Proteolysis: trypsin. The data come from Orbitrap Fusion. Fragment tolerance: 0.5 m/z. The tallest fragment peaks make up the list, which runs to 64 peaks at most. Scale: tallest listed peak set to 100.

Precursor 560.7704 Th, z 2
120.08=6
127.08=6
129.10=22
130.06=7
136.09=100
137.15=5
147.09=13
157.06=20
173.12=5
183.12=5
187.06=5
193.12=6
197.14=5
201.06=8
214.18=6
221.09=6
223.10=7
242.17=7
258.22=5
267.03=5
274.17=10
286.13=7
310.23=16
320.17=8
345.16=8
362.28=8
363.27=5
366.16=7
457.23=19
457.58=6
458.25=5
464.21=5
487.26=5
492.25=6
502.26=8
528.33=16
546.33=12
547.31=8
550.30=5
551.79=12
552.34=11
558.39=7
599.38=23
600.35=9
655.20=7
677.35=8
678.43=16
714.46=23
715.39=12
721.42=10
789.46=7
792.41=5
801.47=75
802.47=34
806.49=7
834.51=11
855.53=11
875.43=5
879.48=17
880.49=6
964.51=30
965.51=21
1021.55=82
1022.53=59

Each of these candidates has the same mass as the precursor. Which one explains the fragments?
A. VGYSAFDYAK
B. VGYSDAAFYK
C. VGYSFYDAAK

Answer B: VGYSDAAFYK. A count of matched b and y ions gives 7 for A, 11 for B and 7 for C.

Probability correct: 99%
Ions assigned:
F immonium 120.08
a(2) or y(1)-18 129.10
Y immonium 136.09
y(1) 147.09
b(2) 157.06
y(2) 310.23
b(3) 320.17
y(3) 457.23
y(4) 528.33
p-18^2 551.79
y(5) 599.38
y(5) iso1 600.35
y(6) 714.46
y(6) iso1 715.39
y(7) 801.47
y(7) iso1 802.47
y(8) 964.51
y(8) iso1 965.51
y(9) 1021.55
y(9) iso1 1022.53